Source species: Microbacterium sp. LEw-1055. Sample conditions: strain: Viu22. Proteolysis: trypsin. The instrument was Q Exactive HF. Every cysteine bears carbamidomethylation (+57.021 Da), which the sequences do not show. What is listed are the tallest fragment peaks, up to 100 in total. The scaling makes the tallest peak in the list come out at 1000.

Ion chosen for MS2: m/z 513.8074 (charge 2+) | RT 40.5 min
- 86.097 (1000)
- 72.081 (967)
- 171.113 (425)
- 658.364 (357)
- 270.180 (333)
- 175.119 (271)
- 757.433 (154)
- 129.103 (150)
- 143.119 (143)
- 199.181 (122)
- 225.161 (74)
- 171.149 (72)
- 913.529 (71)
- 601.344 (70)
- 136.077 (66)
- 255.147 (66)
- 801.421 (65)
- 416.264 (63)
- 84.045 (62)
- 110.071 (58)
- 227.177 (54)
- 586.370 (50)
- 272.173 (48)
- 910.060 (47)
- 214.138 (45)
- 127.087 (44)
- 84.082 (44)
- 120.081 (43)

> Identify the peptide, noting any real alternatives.
IGVVGGGQLAR
Posterior probability: 99%

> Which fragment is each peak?
175.119: y(1), 601.344: y(6), 658.364: y(7), 757.433: y(8), 913.529: y(10), 171.113: b(2), 270.180: b(3), 143.119: a(2), 72.081: immonium V, 84.045: immonium Q-NH3, 86.097: immonium L/I

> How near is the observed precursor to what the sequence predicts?
Theoretical m/z 513.8064; mass error +2.0 ppm.

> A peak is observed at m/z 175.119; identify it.
What appears at m/z 175.119 is y(1), namely the last residue (R), charge 1+.

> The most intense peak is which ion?
Ion immonium L/I is the peak at m/z 86.097: the immonium ion of leucine or isoleucine.